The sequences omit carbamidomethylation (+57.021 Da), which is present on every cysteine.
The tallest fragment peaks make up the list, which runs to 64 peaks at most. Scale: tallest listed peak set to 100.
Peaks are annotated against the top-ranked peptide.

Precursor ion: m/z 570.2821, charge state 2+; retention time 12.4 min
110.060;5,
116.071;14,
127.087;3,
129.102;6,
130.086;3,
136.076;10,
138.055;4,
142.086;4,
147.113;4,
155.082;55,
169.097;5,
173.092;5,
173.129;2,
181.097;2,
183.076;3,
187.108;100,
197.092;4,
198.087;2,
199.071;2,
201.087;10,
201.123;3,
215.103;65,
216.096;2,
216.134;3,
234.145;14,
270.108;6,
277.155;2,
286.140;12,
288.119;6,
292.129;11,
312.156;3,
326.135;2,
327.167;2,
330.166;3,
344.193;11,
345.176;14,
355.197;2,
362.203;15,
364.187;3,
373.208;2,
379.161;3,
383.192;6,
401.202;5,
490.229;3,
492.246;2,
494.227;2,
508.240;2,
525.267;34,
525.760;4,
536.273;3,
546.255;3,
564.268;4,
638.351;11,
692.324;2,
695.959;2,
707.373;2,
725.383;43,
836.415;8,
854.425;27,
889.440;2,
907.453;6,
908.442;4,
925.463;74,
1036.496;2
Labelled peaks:
y1 +K 147.113
y2 +S 234.145
y3 +Q 362.203
y4 +Y 525.267
y5 +L 638.351
y6 +S 725.383
y7 +E 854.425
y8 +A 925.463
b2 +AE[Methyl] 215.103
b3 +A 286.140
y1-H2O 129.102
y1-NH3 130.086
y2-H2O 216.134
y3-H2O 344.193
y3-NH3 345.176
y4-NH3 508.240
y6-H2O 707.373
y7-H2O 836.415
y8-H2O 907.453
y8-NH3 908.442
y9-H2O 2+ 525.760
b2-H2O 197.092
a2 187.108
internal-AE-CO 173.092
internal-SL-CO 173.129
internal-AE-H2O 183.076
internal-QS-H2O 198.087
internal-AE 201.087
internal-SL 201.123
internal-QS 216.096
internal-AES-H2O 270.108
internal-LY 277.155
internal-AES 288.119
internal-YQ 292.129
internal-ESL-H2O 312.156
internal-ESL 330.166
internal-SLY 364.187
internal-YQS 379.161
internal-AESL 401.202
internal-SLYQ 492.246
immonium Y 136.076
Top candidate: AE[Methyl]AESLYQSK
Probability: 75%
Other candidates: none

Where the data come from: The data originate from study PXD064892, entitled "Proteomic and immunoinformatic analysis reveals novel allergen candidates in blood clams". enzyme=trypsin. The mass spectrometer was Orbitrap Exploris 240.